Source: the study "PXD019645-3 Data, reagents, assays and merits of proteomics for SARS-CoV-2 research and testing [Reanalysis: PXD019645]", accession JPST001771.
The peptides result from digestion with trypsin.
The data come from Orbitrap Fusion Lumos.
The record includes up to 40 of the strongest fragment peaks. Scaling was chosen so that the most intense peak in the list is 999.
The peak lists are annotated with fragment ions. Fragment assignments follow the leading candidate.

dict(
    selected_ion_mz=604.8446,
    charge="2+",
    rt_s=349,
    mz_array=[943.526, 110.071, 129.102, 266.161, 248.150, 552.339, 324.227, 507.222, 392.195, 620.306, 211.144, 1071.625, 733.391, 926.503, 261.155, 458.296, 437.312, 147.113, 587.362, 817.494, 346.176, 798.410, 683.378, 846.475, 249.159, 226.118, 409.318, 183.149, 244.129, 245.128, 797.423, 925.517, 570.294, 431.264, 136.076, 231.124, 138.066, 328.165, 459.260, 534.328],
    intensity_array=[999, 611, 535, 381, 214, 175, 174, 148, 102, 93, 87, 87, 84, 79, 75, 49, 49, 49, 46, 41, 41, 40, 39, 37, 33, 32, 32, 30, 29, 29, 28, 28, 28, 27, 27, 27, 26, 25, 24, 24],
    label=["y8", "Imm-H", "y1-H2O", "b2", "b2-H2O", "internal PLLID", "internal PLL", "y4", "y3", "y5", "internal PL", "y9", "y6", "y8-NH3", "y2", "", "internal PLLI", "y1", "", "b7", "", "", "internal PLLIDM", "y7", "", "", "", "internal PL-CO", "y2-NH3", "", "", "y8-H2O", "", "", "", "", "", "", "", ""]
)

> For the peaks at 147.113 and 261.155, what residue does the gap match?
Spacing 114.042 -> asparagine (N), residue mass 114.043.

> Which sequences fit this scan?
  HKPLLIDMNK: confident, 99%

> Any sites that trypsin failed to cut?
Zero missed sites.

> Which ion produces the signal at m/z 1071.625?
The peak at m/z 1071.625 comes from y9, that is, the last 9 residues (KPLLIDMNK), charge 1+.

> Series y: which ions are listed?
y1, y2, y3, y4, y5, y6, y7, y8 and y9.

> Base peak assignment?
The m/z 943.526 peak is y8, meaning the last 8 residues (PLLIDMNK), charge 1+.